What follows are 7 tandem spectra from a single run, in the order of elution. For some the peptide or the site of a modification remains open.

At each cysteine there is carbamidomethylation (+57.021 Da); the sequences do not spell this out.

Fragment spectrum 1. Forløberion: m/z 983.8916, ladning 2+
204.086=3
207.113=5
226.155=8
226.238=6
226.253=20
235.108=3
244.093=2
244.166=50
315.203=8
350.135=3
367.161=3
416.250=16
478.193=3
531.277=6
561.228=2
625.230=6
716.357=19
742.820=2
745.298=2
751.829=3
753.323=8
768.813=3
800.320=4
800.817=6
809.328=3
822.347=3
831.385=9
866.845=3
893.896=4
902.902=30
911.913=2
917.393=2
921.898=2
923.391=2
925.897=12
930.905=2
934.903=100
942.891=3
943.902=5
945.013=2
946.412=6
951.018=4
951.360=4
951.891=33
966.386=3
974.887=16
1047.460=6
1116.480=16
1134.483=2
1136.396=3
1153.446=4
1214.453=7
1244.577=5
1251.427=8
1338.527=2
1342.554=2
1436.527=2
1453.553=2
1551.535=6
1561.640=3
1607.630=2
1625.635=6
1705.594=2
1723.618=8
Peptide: SFDQM[Oxidation]KS[Phospho]TDDGQDTAPK (confidence 95%)
Elemental formula: C76H120N21O36PS; Calculated monoisotopic mass: 1965.7663 Da; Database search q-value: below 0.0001; Observed mass: 1965.769 Da; Order not fixed by the main ion series: S1-F2, G11-Q12, P16-K17
Fragment assignments: 207.113 is a2 | 226.155 is y2-H2O | 235.108 is b2 | 244.093 is int(DQ) | 244.166 is y2 | 315.203 is y3 | 350.135 is b3 | 416.250 is y4 | 478.193 is b4 | 531.277 is y5 | 561.228 is b5-CH4SO | 625.230 is b5 | 716.357 is y7 | 745.298 is y13++ | 753.323 is b6 | 800.320 is y14-H2O++ | 800.817 is y14-NH3++ | 809.328 is y14++ | 822.347 is b7-H3PO4 | 831.385 is y8 | 866.845 is y15++ | 923.391 is b8-H3PO4 | 934.903 is p-H3PO4++ | 946.412 is y9 | 951.891 is p-CH4SO++ | 974.887 is p-H2O++ | 1047.460 is y10 | 1116.480 is y11-H3PO4 | 1136.396 is b9 | 1153.446 is b10-H3PO4 | 1214.453 is y11 | 1244.577 is y12-H3PO4 | 1251.427 is b10 | 1338.527 is b12-H3PO4 | 1342.554 is y12 | 1453.553 is b13-H3PO4 | 1551.535 is b13 | 1625.635 is b15-H3PO4 | 1705.594 is b15-H2O | 1723.618 is b15

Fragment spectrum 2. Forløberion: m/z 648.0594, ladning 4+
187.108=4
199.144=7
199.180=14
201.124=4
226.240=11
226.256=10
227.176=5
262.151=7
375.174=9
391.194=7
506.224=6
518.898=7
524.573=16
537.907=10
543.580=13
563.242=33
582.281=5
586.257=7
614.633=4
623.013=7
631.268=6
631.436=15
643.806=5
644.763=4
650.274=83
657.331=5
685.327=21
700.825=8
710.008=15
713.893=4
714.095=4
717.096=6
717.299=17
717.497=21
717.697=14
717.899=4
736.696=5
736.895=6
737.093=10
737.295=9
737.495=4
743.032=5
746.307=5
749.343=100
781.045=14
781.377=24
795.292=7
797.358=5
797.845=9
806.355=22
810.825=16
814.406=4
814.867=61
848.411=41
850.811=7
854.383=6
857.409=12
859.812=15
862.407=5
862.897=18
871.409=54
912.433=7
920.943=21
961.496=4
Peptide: RGDEQVKEESGANNGGLVVSGDESR (confidence 99%)
Elemental formula: C102H169N35O44; Calculated monoisotopic mass: 2588.2063 Da; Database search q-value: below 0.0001; Observed mass: 2588.208 Da; Order not fixed by the main ion series: R1-Q5, K7-A12, N14-G15, S24-R25
Fragment assignments: 187.108 is int(VS) | 199.144 is int(VV) | 262.151 is y2 | 375.174 is y7++ | 391.194 is y3 | 506.224 is y4 | 524.573 is b15+++ | 543.580 is b16+++ | 563.242 is y5 | 586.257 is b5 | 643.806 is b12++ | 650.274 is y6 | 657.331 is a6 | 685.327 is b6 | 700.825 is b13++ | 749.343 is y7 | 806.355 is b16-NH3++ | 814.867 is b16++ | 848.411 is y8 | 862.407 is b17-H2O++ | 862.897 is b17-NH3++ | 871.409 is b17++ | 912.433 is b18-NH3++ | 920.943 is b18++ | 961.496 is y9

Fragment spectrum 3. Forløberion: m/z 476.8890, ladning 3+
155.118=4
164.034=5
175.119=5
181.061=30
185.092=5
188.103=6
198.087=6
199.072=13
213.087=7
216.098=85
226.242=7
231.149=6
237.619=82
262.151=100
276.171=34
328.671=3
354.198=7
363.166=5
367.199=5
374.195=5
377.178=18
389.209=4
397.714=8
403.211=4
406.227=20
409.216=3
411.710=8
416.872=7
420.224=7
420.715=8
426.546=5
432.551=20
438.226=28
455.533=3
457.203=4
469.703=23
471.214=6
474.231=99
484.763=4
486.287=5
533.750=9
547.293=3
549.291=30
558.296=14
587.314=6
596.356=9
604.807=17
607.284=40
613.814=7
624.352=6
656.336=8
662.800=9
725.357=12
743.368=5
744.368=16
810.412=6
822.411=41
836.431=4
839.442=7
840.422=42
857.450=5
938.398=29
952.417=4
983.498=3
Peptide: SQFKPSS[Phospho]LPDSR (confidence 85%); or SQFKPS[Phospho]SLPDSR (confidence 15%)
Elemental formula: C58H94N17O23P; Calculated monoisotopic mass: 1427.6446 Da; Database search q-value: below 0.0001; Observed mass: 1427.645 Da; Order not fixed by the main ion series: S1-Q2, P5-S7
Fragment assignments, assuming the first: 175.119 is y1 | 185.092 is int(PS) | 188.103 is a2 | 198.087 is b2-H2O | 199.072 is b2-NH3 | 213.087 is int(PD) | 216.098 is b2 | 237.619 is y4++ | 262.151 is y2 | 276.171 is int(FK) | 328.671 is y6-H3PO4++ | 363.166 is b3 | 377.178 is y3 | 420.715 is y8-H3PO4++ | 457.203 is y4-NH3 | 469.703 is y8++ | 471.214 is p-NH3+++ | 474.231 is y4 | 484.763 is y9-H3PO4++ | 533.750 is y9++ | 558.296 is y10-H3PO4++ | 587.314 is y5 | 607.284 is y10++ | 656.336 is y6-H3PO4 | 662.800 is y11-NH3++ | 743.368 is y7-H3PO4 | 744.368 is b7-H3PO4 | 840.422 is y8-H3PO4 | 857.450 is b8-H3PO4 | 938.398 is y8

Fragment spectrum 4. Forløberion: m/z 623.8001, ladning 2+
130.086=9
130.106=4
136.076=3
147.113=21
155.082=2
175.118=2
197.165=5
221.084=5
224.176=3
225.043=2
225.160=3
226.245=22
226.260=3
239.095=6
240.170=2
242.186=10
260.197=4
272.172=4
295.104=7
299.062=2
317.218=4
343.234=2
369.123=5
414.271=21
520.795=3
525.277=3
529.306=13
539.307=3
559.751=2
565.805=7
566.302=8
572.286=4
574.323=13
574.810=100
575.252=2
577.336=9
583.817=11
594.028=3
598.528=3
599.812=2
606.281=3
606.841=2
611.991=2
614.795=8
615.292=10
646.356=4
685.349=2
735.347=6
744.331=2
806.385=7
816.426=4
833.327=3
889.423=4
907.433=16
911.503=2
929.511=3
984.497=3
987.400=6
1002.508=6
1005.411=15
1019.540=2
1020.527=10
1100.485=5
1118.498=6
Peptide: KLTCS[Phospho]YPGIK (confidence 99%)
Elemental formula: C52H88N13O18PS; Calculated monoisotopic mass: 1245.5829 Da; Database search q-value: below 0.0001; Observed mass: 1245.586 Da; Order not fixed by the main ion series: none
Fragment assignments: 130.086 is y1-NH3 | 136.076 is imm(Y) | 147.113 is y1 | 155.082 is int(PG) | 224.176 is b2-H2O | 225.160 is b2-NH3 | 242.186 is b2 | 260.197 is y2 | 317.218 is y3 | 343.234 is b3 | 414.271 is y4 | 559.751 is y9++ | 572.286 is b5-H3PO4 | 574.810 is p-H3PO4++ | 577.336 is y5 | 614.795 is p-H2O++ | 615.292 is p-H2O++ isotope | 646.356 is y6-H3PO4 | 735.347 is b6-H3PO4 | 744.331 is y6 | 806.385 is y7-H3PO4 | 833.327 is b6 | 889.423 is b8-H3PO4 | 907.433 is y8-H3PO4 | 987.400 is b8 | 1002.508 is b9-H3PO4 | 1005.411 is y8 | 1020.527 is y9-H3PO4 | 1100.485 is b9 | 1118.498 is y9

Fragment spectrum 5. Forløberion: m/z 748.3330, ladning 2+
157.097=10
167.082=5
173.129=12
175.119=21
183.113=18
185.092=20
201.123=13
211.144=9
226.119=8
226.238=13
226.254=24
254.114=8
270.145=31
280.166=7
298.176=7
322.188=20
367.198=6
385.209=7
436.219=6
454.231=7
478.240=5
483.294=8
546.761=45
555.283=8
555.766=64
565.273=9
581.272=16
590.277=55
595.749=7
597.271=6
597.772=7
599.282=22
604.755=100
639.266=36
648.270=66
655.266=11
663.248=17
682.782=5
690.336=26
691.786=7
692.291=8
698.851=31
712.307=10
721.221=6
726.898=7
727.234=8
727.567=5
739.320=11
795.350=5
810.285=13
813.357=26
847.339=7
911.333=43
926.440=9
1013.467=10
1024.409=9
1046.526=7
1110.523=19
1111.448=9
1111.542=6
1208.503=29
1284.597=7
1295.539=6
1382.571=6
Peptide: ISSPSLTM[Oxidation]SSS[Phospho]FR (confidence 75%); or ISSPSLTM[Oxidation]SS[Phospho]SFR (confidence 20%)
Observed mass: 1494.651 Da
Fragment assignments, assuming the first: 157.097 is int(SP-CO) | 167.082 is int(SP-H2O) | 173.129 is a2 | 175.119 is y1 | 183.113 is b2-H2O | 185.092 is int(SP) | 201.123 is b2 | 270.145 is b3-H2O | 280.166 is int(PSL-H2O) | 298.176 is int(PSL) | 322.188 is y2 | 367.198 is b4-H2O | 385.209 is b4 | 454.231 is b5-H2O | 478.240 is y4-H3PO4 | 555.766 is y10-H3PO4++ | 565.273 is y5-H3PO4 | 595.749 is y10-H2O++ | 599.282 is y11-H3PO4++ | 604.755 is y10++ | 639.266 is y11-H2O++ | 648.270 is y11++ | 663.248 is y5 | 682.782 is y12-H2O++ | 691.786 is y12++ | 692.291 is y12++ isotope | 712.307 is y6-H3PO4 | 739.320 is p-H2O++ | 810.285 is y6 | 813.357 is y7-H3PO4 | 847.339 is y7-CH4SO | 911.333 is y7 | 926.440 is y8-H3PO4 | 1013.467 is y9-H3PO4 | 1024.409 is y8 | 1110.523 is y10-H3PO4 | 1111.448 is y9 | 1208.503 is y10 | 1284.597 is y12-H3PO4 | 1295.539 is y11 | 1382.571 is y12

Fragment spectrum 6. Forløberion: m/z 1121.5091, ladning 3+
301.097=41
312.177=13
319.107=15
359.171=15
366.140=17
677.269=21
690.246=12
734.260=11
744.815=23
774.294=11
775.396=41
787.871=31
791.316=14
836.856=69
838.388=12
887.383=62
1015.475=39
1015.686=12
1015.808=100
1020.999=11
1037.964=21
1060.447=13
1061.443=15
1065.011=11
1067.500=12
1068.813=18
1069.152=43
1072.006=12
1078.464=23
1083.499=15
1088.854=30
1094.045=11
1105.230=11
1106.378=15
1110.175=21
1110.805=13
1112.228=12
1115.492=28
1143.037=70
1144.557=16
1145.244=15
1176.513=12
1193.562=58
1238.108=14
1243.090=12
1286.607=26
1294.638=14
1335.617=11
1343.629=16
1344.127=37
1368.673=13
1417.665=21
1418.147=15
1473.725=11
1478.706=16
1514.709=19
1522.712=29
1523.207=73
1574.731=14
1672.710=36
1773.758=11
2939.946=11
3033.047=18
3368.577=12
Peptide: GTCPNFNSVTPISTITPSPTSSSSS[Phospho]PQTHHR (confidence 50%); or GTCPNFNSVTPISTITPSPTSSS[Phospho]SSPQTHHR (confidence 10%); or GTCPNFNSVTPISTITPSPTS[Phospho]SSSSPQTHHR (confidence 10%); or GTCPNFNSVTPISTITPSPTSS[Phospho]SSSPQTHHR (confidence 10%)
Observed mass: 3361.505 Da
Fragment assignments, assuming the first: 301.097 is b3-H2O | 312.177 is y2 | 319.107 is b3 | 359.171 is int(PNF) | 677.269 is b6 | 744.815 is y13++ | 774.294 is b7-NH3 | 775.396 is y6 | 787.871 is y15-H3PO4++ | 791.316 is b7 | 836.856 is y15++ | 838.388 is y16-H3PO4++ | 887.383 is y16++ | 1015.475 is y28+++ | 1015.808 is y28+++ isotope | 1037.964 is y19++ | 1060.447 is b10-H2O | 1061.443 is b10-NH3 | 1068.813 is y29+++ | 1069.152 is y29+++ isotope | 1078.464 is b10 | 1088.854 is p-H3PO4+++ | 1094.045 is y21-H3PO4++ | 1143.037 is y21++ | 1193.562 is y22++ | 1243.090 is y23++ | 1286.607 is y24++ | 1294.638 is y25-H3PO4++ | 1343.629 is y25++ | 1344.127 is y25++ isotope | 1473.725 is y28-H3PO4++ | 1522.712 is y28++ | 1523.207 is y28++ isotope | 1574.731 is y15-H3PO4 | 1672.710 is y15 | 1773.758 is y16

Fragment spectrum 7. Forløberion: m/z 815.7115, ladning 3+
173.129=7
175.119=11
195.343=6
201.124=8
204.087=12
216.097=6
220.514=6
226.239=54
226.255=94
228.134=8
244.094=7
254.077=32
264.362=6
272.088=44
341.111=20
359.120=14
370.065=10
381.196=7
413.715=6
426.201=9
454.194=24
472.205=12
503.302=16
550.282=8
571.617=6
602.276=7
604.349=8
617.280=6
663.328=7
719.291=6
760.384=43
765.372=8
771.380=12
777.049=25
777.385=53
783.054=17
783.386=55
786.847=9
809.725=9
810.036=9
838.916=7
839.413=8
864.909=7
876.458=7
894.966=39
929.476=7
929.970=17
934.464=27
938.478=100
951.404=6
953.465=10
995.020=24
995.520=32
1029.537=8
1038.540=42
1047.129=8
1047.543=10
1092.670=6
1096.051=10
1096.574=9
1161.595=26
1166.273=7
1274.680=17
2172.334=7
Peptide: S[Phospho]SDSLSGTNELLNINSETPMKK (confidence 85%); or SS[Phospho]DSLSGTNELLNINSETPMKK (confidence 15%)
Elemental formula: C97H166N27O42PS; Calculated monoisotopic mass: 2444.1142 Da; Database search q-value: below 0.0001; Observed mass: 2444.113 Da; Order not fixed by the main ion series: S1-S2, G7-L11, N15-E17, P19-K22
Fragment assignments, assuming the first: 173.129 is int(SL-CO) | 201.124 is int(SL) | 216.097 is int(TN) | 228.134 is int(LN) | 244.094 is int(NE) | 272.088 is b3-H3PO4 | 359.120 is b4-H3PO4 | 370.065 is b3 | 472.205 is b5-H3PO4 | 503.302 is y4 | 604.349 is y5 | 783.054 is p-H3PO4+++ | 810.036 is p-NH3+++ | 894.966 is y16++ | 929.476 is y17-H2O++ | 929.970 is y17-NH3++ | 934.464 is y8 | 938.478 is y17++ | 995.020 is y18++ | 995.520 is y18++ isotope | 1029.537 is y9-H2O | 1038.540 is y19++ | 1047.543 is y9 | 1096.051 is y20++ | 1161.595 is y10 | 1274.680 is y11

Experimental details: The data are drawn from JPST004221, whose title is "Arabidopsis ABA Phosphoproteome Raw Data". The sample derives from Arabidopsis thaliana. Enzyme used for proteolysis: trypsin. Acquisition: HCD on Q Exactive.